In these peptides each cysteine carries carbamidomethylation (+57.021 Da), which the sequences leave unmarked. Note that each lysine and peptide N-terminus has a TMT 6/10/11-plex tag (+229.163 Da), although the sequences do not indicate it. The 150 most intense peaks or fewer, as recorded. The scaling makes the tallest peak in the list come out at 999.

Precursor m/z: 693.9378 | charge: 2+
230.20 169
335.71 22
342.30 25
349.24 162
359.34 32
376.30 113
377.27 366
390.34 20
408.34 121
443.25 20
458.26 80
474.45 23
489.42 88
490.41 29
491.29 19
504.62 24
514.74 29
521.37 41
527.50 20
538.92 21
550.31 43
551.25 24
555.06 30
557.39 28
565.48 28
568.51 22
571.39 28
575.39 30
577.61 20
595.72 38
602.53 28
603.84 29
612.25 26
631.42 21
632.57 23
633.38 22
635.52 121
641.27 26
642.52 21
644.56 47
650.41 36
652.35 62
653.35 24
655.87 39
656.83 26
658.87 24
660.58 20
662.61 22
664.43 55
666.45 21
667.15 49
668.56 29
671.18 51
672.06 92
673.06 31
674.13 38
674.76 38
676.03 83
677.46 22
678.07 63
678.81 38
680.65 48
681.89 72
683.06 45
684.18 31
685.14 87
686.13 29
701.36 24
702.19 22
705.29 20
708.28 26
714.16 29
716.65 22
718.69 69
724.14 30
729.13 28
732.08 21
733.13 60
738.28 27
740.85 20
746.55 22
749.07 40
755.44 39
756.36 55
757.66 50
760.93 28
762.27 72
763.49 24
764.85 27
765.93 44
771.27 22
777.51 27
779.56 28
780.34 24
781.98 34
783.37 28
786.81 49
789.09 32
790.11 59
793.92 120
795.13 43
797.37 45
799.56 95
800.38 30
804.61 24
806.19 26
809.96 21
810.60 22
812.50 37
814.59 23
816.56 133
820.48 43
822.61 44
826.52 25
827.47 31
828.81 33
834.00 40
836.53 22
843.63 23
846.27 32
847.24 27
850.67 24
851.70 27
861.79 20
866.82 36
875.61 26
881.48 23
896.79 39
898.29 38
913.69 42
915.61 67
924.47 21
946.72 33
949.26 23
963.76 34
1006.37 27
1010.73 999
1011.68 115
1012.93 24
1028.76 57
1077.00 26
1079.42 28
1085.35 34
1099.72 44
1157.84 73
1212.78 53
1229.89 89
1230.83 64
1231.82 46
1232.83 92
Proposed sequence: FPTLQVLALR
Estimated probability: 0.99
Not ruled out: n/a
Calculated mass: 1385.8598 Da | Cleavages seen: 8 of 9 | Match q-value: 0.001 | Protein's organism: Mus musculus | Neutral mass: 1385.861 Da
Ion assignments:
ion	m/z
y3	359.34
y8	913.69
y9	1010.73
b1	377.27
b3	575.39
b5	816.56
b6	915.61
b7	1028.76
b8	1099.72
b9	1212.78
b3-H2O	557.39
b5-NH3	799.56
a1	349.24
p-H2O++	685.14
b5-NH3 isotope	800.38

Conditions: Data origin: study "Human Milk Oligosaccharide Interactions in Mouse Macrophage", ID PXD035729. Biological source: Mus musculus. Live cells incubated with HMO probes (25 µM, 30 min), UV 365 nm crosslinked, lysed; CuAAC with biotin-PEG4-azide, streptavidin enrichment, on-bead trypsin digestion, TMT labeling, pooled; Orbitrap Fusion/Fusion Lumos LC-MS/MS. The sample: strain: RAW 264.7; material: macrophage cells; extract: streptavidin enrichment of probe-crosslinked proteins. Proteins were proteolysed with trypsin. The spectra were recorded with CID fragmentation. Fragments were measured at unit resolution, so match them within 0.5 m/z.